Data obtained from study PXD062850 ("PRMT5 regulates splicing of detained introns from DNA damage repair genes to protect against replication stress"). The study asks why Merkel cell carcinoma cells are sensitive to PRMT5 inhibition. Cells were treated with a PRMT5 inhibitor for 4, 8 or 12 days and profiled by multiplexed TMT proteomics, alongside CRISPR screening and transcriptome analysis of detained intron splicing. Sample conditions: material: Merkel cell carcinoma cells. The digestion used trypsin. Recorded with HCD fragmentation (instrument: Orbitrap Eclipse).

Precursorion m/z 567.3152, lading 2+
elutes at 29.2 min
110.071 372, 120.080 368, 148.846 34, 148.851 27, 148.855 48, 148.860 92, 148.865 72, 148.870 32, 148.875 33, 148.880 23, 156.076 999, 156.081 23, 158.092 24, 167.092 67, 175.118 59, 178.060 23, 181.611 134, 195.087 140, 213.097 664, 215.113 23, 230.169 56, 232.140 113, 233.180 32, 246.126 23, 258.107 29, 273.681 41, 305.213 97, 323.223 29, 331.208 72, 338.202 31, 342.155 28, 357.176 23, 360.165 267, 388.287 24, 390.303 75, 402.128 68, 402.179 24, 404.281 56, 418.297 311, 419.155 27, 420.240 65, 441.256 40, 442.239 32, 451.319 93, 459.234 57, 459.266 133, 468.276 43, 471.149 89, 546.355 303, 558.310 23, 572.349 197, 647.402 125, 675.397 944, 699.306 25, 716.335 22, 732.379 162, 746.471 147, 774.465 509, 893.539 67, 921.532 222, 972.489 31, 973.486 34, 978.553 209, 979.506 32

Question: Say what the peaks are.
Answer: 110.071 = imm(H), 120.080 = imm(F), 156.076 = y1+, 195.087 = y2-H2O+, 213.097 = y2+, 258.107 = internal QE, 305.213 = whole tag, 342.155 = y3-H2O+, 357.176 = internal QEV, 360.165 = y3+, 390.303 = a1+, 418.297 = b1+, 459.234 = y4+, 546.355 = b2+, 558.310 = parent-H2O++, 647.402 = a3+, 675.397 = b3+, 699.306 = y6-NH3+, 716.335 = y6+, 746.471 = a4+, 774.465 = b4+, 893.539 = a5+, 921.532 = b5+, 978.553 = b6+

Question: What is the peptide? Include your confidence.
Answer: [TMTpro]-LQEVFGH (near certain, 99%)